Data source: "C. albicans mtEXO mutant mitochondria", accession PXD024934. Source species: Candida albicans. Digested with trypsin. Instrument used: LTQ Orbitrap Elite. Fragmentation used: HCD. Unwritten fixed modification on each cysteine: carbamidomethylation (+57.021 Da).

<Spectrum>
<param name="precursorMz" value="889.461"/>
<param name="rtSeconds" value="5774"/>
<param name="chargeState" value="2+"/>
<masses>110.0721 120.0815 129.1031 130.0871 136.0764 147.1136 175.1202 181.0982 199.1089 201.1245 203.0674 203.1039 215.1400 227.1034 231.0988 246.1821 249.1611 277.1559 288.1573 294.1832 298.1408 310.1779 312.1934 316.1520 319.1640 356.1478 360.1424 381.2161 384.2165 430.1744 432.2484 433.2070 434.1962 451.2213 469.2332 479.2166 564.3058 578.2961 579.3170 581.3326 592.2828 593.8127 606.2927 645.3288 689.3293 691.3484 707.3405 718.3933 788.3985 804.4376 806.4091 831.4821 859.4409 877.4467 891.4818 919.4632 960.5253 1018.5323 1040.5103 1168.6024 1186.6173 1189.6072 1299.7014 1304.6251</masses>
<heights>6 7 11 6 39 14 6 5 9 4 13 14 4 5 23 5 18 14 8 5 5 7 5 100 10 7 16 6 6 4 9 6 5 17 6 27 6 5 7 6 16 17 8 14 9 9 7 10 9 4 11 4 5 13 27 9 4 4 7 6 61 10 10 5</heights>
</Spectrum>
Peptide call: SDLYLPEELHTVAYK
Conf.: 99%
Runners-up: none
Molecular formula: C82H124N18O26 | Calculated monoisotopic mass: 1776.8934 Da | Matched intensity: 61% | Bond coverage: 11 of 14 | Species: Candida albicans | Precursor neutral mass: 1776.907 Da
Assigned peaks:
immonium H 110.07
y1-H2O+ 129.10
y1-NH3+ 130.09
immonium Y 136.08
y1+ 147.11
internal-PE-CO 199.11
internal-TV 201.12
b2+ 203.07
internal-PE 227.10
internal-LY-CO 249.16
internal-LY 277.16
a3+ 288.16
b3-H2O+ 298.14
y2+ 310.18
b3+ 316.15
internal-PEE 356.15
y3+ 381.22
a4+ 451.22
internal-LPEE 469.23
b4+ 479.22
y5-NH3+ 564.31
y5+ 581.33
y10++ 593.81
internal-PEELH 606.29
internal-PEELHT 707.34
y6+ 718.39
y7+ 831.48
y8+ 960.53
y10-H2O+ 1168.60
y10+ 1186.62
y11+ 1299.70